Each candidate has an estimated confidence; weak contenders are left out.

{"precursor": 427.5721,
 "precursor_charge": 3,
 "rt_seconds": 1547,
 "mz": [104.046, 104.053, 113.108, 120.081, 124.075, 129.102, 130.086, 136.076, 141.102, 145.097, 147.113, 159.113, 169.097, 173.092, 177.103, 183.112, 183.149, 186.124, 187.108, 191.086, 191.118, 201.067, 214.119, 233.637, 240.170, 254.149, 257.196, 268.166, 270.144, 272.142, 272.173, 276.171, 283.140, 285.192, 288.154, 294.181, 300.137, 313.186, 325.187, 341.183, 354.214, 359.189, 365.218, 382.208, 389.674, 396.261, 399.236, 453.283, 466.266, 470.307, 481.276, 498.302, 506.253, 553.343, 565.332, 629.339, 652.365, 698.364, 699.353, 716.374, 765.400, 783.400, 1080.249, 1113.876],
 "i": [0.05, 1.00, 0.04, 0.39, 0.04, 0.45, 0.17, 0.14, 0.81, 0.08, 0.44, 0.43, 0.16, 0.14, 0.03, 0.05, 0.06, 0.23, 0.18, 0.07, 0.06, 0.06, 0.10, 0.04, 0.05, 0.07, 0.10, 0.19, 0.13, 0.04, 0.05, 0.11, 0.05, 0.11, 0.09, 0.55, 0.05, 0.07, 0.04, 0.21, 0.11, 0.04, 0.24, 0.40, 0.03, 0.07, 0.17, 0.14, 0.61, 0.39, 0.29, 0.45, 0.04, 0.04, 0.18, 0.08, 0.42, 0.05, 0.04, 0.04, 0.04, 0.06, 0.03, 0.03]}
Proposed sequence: [Carbamidomethyl]-KVGGVMSVTAFK
ID confidence: 45%
Not ruled out: K[Carbamidomethyl]VGGVMSVTAFK (40%)
These differ only in where the modification sits.
Protein match: Alpha-2-HS-glycoprotein 2 (ahsg2, A0A1S3R078); Taxon: Salmo salar
Interpreted peaks, assuming the first:
104.05 → imm(M)
120.08 → imm(F)
129.10 → y1-H2O
130.09 → y1-NH3
145.10 → internal TA-CO
147.11 → y1
159.11 → internal SV-CO
169.10 → internal SV-H2O
173.09 → internal TA
183.11 → y3++
186.12 → b1
187.11 → internal SV
191.12 → b4-H2O++
214.12 → internal VGG
233.64 → y4++
257.20 → a2
268.17 → b2-NH3
270.14 → internal SVT-H2O
276.17 → y2-H2O
285.19 → b2
288.15 → internal SVT
294.18 → y2
313.19 → internal VGGV
325.19 → b3-NH3
359.19 → internal SVTA
365.22 → y3
382.21 → b4-NH3
399.24 → b4
466.27 → y4
470.31 → a5
481.28 → b5-NH3
498.30 → b5
565.33 → y5
629.34 → b6
652.37 → y6
698.36 → b7-H2O
699.35 → b7-NH3
716.37 → b7
765.40 → y7-H2O
783.40 → y7

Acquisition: Source organism: Salmo salar. The sample: material: blood serum. Digestion protease: trypsin. Fragment spectra were generated by HCD and measured on Q Exactive.